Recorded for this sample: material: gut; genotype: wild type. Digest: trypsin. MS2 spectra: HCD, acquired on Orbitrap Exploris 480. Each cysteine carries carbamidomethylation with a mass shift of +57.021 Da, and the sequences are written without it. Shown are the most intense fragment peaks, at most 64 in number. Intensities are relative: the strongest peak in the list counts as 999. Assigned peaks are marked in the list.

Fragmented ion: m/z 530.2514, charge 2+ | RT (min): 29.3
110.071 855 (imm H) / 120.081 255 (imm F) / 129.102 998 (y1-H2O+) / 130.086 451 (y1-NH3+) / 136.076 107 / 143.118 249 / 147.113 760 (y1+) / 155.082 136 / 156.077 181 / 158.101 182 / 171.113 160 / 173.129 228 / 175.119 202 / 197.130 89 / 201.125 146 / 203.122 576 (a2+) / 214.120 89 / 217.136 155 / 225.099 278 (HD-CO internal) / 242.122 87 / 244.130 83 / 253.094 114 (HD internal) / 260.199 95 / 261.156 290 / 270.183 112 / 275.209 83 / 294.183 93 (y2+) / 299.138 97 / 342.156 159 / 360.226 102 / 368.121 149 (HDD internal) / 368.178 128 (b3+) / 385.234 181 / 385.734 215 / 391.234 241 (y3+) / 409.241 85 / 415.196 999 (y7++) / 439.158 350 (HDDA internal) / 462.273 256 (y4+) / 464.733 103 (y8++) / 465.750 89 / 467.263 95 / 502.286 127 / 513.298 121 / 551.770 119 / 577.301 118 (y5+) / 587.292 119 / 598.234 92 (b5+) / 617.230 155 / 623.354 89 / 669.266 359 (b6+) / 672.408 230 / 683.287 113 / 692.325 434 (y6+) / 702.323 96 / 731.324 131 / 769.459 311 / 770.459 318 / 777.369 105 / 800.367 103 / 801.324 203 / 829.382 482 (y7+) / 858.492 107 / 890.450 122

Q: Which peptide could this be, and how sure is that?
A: {"MVHDDAPFK": "99%"}